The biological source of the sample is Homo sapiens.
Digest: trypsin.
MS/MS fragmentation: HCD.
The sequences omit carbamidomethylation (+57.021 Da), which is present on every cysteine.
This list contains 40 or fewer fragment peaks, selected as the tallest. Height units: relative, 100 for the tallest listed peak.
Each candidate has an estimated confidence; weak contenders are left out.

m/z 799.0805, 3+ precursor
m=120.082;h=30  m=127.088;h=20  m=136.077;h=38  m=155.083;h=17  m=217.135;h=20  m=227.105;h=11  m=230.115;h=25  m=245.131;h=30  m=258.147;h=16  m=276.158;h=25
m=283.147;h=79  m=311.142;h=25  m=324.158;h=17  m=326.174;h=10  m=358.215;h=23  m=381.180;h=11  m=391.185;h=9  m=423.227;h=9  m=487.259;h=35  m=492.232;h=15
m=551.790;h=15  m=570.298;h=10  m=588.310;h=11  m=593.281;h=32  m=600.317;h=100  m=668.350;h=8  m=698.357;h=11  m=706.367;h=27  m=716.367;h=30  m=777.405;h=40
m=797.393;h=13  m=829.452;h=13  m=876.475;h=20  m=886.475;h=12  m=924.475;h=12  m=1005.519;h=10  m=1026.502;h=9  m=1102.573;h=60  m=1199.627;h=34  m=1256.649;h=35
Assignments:
* 120.08 = imm. F
* 127.09 = internal-GP-CO
* 136.08 = imm. Y
* 155.08 = internal-GP
* 217.14 = internal-PF-CO
* 227.11 = internal-PE
* 230.12 = internal-TQ
* 245.13 = internal-PF
* 258.15 = y2-H2O
* 276.16 = y2
* 283.15 = a2
* 311.14 = b2
* 324.16 = internal-PPE
* 326.17 = internal-PEV
* 358.22 = internal-PFL
* 381.18 = internal-GPPE
* 391.19 = y3
* 423.23 = internal-PPEV
* 487.26 = internal-PFLE
* 492.23 = y4
* 551.79 = y10++
* 588.31 = internal-PFLET
* 593.28 = y5
* 600.32 = y11++
* 668.35 = b5
* 706.37 = y6
* 716.37 = internal-PFLETQ
* 777.41 = y7
* 797.39 = b6
* 876.48 = y8
* 1005.52 = y9
* 1026.50 = b8
* 1102.57 = y10
* 1199.63 = y11
* 1256.65 = y12
Leading candidate: FYPFLETQIGPPEVALTTDEK (confidence 0.99)
Theoretical neutral mass: 2394.1995 Da; Backbone bonds with an ion: 15 of 20; Protein match: Interleukin-20 receptor subunit alpha (IL20RA, Q9UHF4); Position in protein: 129-149; Observed mass: 2394.220 Da; Order not shown by the fragments: F1-Y2, P3-L5, T7-Q8, E20-K21